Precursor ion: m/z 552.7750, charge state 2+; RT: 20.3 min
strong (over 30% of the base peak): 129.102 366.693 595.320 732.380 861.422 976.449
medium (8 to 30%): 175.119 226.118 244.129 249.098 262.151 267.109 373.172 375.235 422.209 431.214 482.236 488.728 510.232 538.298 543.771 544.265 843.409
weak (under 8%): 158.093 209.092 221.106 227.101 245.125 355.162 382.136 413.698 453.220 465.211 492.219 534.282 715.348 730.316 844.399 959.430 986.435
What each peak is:
158.09	y1-NH3
175.12	y1
226.12	b2-H2O
227.10	b2-NH3
244.13	b2
245.13	y2-NH3
249.10	int EH-H2O
262.15	y2
267.11	int EH
355.16	b3-H2O
366.69	y6++
373.17	b3
375.24	y3
382.14	int DEH
431.21	y7++
482.24	a4
488.73	y8++
492.22	b4-H2O
510.23	b4
538.30	y4
543.77	precursor-H2O++
544.27	precursor-NH3++
595.32	y5
715.35	y6-NH3
730.32	b6
732.38	y6
844.40	y7-NH3
861.42	y7
959.43	y8-NH3
976.45	y8
Top hit: KDEHGYISR (very strong, 99%)
Chemical formula: C47H73N15O16; Backbone bonds with an ion: 8 of 8

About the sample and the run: The material is from Bombyx mori. Sample conditions: material: whole animal; time: egg, freshly laid (white); stage: egg. Digestion of the proteins employed trypsin. The fragmentation method was HCD, and the measurements were made on Orbitrap Exploris 480.